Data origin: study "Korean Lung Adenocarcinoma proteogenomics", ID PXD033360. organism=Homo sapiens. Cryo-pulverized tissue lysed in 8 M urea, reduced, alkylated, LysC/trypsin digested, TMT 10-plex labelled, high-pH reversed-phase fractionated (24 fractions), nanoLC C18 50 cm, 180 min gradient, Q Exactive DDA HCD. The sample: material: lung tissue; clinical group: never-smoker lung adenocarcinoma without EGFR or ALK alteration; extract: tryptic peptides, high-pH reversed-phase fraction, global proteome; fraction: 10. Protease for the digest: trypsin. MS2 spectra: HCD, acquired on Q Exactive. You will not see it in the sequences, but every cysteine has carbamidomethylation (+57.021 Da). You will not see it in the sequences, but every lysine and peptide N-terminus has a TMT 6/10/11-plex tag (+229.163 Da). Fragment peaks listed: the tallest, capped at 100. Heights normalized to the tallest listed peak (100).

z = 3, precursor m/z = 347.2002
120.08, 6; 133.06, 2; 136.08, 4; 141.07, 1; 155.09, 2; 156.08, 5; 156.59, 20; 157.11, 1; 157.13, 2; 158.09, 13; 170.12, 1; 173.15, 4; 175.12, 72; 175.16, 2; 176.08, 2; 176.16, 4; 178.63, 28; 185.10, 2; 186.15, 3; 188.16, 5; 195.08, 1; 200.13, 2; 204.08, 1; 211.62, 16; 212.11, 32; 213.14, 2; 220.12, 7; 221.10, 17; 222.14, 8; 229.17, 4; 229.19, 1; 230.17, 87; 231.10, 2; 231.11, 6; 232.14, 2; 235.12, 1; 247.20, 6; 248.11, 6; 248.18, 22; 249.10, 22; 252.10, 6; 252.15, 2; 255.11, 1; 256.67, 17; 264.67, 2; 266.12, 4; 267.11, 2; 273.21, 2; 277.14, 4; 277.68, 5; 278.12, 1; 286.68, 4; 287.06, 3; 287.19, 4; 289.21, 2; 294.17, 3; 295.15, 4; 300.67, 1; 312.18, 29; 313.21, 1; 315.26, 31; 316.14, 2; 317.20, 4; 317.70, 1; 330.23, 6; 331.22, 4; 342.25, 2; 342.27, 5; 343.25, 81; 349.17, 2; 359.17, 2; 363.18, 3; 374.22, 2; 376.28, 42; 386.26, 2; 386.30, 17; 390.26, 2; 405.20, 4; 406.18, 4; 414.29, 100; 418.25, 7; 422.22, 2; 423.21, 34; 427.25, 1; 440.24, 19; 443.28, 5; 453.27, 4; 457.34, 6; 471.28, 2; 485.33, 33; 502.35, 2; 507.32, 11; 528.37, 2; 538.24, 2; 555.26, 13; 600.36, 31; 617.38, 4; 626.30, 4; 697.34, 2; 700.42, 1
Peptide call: LAADQHR
How sure: almost certain
Modified residues: only the fixed ones | Monoisotopic mass: 1038.5773 Da | Precursor error: +1.4 ppm | Matched intensity: 63% | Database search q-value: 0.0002 | Organism: Homo sapiens | Precursor neutral mass: 1038.579 Da | Residues whose order the peaks leave open: none
Annotated peaks:
m/z 175.12: y1+
m/z 312.18: y2+
m/z 156.59: y2++
m/z 440.24: y3+
m/z 555.26: y4+
m/z 626.30: y5+
m/z 697.34: y6+
m/z 349.17: y6++
m/z 343.25: b1+
m/z 414.29: b2+
m/z 485.33: b3+
m/z 600.36: b4+
m/z 157.11: y1-H2O+
m/z 158.09: y1-NH3+
m/z 294.17: y2-H2O+
m/z 295.15: y2-NH3+
m/z 422.22: y3-H2O+
m/z 423.21: y3-NH3+
m/z 212.11: y3-NH3++
m/z 538.24: y4-NH3+
m/z 315.26: a1+
m/z 386.30: a2+
m/z 457.34: a3+
m/z 266.12: int. QH
m/z 230.17: cleaved tag